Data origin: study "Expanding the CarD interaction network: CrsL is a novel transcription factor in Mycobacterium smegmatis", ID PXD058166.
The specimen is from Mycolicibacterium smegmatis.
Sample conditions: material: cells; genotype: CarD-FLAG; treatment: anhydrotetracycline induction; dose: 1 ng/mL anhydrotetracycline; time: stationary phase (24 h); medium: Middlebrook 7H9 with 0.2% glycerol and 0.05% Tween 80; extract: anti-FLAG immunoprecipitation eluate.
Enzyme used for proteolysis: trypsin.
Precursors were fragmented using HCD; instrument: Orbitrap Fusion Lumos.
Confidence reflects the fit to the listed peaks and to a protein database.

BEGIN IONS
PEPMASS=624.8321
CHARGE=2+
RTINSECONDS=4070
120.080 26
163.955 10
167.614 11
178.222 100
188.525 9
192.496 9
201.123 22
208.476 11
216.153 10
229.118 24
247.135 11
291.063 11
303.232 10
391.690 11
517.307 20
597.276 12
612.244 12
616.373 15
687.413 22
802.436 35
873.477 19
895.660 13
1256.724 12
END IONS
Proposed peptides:
#1 DLFADAVTALGR | 99%
Modifications: none
Elemental formula: C55H89N15O18
Calculated monoisotopic mass: 1247.6510 Da
Measured neutral mass: 1247.650 Da
Identified fragments: 802.436 = y8, 120.080 = imm. F, 229.118 = b2, 201.123 = a2, 687.413 = y7, 517.307 = y5, 873.477 = y9, 616.373 = y6